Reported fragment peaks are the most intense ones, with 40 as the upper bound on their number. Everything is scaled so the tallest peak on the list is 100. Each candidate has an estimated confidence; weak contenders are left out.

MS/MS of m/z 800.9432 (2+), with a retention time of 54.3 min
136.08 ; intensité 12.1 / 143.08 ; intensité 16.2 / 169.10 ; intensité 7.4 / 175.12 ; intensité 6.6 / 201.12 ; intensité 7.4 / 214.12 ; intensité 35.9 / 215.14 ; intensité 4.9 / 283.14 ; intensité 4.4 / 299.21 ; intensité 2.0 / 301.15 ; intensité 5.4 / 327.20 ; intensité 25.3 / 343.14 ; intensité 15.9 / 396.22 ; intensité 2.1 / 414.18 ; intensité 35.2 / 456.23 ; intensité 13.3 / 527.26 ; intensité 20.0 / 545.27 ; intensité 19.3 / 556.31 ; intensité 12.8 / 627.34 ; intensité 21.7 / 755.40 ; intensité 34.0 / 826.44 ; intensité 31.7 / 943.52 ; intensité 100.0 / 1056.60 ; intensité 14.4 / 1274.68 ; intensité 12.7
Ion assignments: 943.52 -> y10, 1056.60 -> y11, 1274.68 -> y13, 143.08 -> b2, 214.12 -> b3, 327.20 -> b4, 545.27 -> b6, 396.22 -> b5-H2O, 527.26 -> b6-H2O, 299.21 -> a4, 201.12 -> int. LS, 301.15 -> int. TGAA, 556.31 -> int. PTKTGA
Candidate sequences: {"AAALSMIPTKTGAAQAV": 0.90}
Modified residues: none
Formula: C69H121N19O22S
Theoretical neutral mass: 1599.8654 Da
Mass error: +4.0 ppm
Intensity explained: 59%
Bond coverage: 5 of 16
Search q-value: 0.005
Precursor neutral mass: 1599.872 Da
Order not shown by the fragments: S5-M6, P8-V17

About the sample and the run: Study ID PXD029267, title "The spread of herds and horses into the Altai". Recorded for this sample: organism: Homo sapiens; material: dental calculus (ancient). The digest was prepared with trypsin. Instrument for these spectra: Q Exactive HF.